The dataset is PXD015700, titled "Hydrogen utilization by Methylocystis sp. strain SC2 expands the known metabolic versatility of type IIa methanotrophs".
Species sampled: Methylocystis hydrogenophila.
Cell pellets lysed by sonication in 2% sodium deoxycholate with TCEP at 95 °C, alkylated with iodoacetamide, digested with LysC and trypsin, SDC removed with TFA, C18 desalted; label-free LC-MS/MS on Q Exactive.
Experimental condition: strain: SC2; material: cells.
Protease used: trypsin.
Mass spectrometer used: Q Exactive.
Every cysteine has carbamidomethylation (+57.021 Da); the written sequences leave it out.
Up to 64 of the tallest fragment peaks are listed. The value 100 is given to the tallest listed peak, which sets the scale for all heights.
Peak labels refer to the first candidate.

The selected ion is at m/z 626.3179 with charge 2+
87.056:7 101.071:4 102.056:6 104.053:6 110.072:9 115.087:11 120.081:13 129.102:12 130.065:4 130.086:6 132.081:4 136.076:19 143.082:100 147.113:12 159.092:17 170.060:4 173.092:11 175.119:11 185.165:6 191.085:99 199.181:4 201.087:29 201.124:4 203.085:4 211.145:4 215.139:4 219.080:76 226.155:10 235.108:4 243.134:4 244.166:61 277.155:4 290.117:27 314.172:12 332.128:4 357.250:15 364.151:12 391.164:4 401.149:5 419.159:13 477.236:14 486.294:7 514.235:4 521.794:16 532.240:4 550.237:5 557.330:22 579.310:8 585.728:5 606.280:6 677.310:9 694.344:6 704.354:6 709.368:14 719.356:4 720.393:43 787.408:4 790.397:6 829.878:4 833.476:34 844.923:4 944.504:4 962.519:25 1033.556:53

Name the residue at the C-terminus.
It is lysine (K).

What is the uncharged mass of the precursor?
1250.621 Da. Working: subtract the proton mass 1.00728 from the m/z, then multiply by 2.

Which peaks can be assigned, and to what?
  191.085 a2
  219.080 b2
  244.166 y2
  1033.556 y9
  720.393 y6
  833.476 y7
  201.087 internal AE
  290.117 b3
  962.519 y8
  557.330 y5
  136.076 Y immonium
  357.250 y3
  477.236 internal AELY
  419.159 b4
  314.172 internal AEL
  129.102 y1-H2O
  364.151 internal YAE
  147.113 y1
  173.092 internal AE-CO
  226.155 y2-H2O
  486.294 y4
  104.053 M immonium
  130.086 y1-NH3
  102.056 E immonium
  401.149 b4-H2O
  514.235 b5-H2O
  332.128 internal MAE
  203.085 internal MA
  391.164 a4
  243.134 internal EL
  235.108 internal YA
  277.155 internal LY
  532.240 b5
  211.145 internal LP
  215.139 internal EL-CO
  944.504 y8-H2O

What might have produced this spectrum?
SMAELYAELPK, probability 99%

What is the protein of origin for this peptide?
Phosphomannomutase/phosphoglucomutase (EHO51_05065, A0A3G8M3C4, Methylocystis rosea), residues 380 to 390; number of other genes with the same peptide: 1.

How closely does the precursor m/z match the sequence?
We calculate m/z 626.3181, so the error is -0.3 ppm.